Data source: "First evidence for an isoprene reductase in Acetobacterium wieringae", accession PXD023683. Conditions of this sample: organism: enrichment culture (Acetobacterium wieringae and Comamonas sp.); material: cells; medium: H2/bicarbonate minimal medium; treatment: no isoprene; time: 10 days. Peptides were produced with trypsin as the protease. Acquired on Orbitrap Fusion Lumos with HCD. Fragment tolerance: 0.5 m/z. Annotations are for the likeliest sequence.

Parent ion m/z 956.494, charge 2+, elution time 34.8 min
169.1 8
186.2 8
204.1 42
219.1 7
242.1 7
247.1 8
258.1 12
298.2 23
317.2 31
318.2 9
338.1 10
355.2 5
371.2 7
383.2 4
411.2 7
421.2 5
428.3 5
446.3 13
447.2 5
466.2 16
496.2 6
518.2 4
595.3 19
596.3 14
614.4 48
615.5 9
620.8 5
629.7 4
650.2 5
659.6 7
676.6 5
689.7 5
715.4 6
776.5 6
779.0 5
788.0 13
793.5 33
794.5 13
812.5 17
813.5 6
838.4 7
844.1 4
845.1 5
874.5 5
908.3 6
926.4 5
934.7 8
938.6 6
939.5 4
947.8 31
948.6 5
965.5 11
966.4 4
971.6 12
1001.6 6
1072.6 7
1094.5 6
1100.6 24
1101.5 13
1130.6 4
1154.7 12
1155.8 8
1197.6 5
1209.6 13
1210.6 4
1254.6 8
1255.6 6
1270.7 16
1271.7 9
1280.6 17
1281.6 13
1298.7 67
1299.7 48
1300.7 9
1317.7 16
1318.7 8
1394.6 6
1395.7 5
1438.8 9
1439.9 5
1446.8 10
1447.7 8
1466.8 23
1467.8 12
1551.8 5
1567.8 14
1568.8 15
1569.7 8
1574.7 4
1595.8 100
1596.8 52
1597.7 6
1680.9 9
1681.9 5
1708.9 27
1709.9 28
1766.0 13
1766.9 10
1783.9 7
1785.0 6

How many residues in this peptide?
17 residues.

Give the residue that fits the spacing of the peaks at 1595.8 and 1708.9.
The gap is 113.1, which matches leucine or isoleucine (L/I), residue mass 113.1.

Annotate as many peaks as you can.
b14+ 1595.8, b11+ 1298.7, b14+ isotope 1596.8, b11+ isotope 1299.7, y6+ 614.4, y2+ 204.1, precursor-H2O++ 947.8, y3+ 317.2, b15+ isotope 1709.9, b15+ 1708.9, b9+ 1100.6, b13+ 1466.8, b5+ 595.3, y8+ 812.5, b11-H2O+ 1280.6, a11+ 1270.7, b4+ 466.2, y12+ 1317.7, a14+ 1567.8, b9+ isotope 1101.5, b16+ 1766.0, y4+ 446.3, y14++ 788.0, y11+ 1154.7, b8+ 971.6, b13+ isotope 1467.8, b3+ 338.1, b16+ isotope 1766.9, y13+ 1446.8, y6+ isotope 615.5, a15+ 1680.9, y11+ isotope 1155.8, y13+ isotope 1447.7, y2-H2O+ 186.2, y12+ isotope 1318.7, y16-NH3+ 1783.9, y12++ 659.6, a9+ 1072.6, y8+ isotope 813.5, y16-NH3+ isotope 1785.0, y7+ 715.4, y4-H2O+ 428.3, y14-H2O++ 779.0, y4+ isotope 447.2, b10+ 1197.6, y14+ 1574.7

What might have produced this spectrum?
#1 (pyro)-QLLQEYGREPTPAEIGK | 0.99

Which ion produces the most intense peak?
m/z 1595.8 = b14+; the first 14 residues (QLLQEYGREPTPAE), charge 1+.

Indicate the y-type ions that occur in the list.
y2, y3, y4, y6, y7, y8, y11, y12, y13 and y14.

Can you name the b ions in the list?
b3, b4, b5, b8, b9, b10, b11, b13, b14, b15 and b16.

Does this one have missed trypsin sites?
Missed cleavage count: 1; located after R8.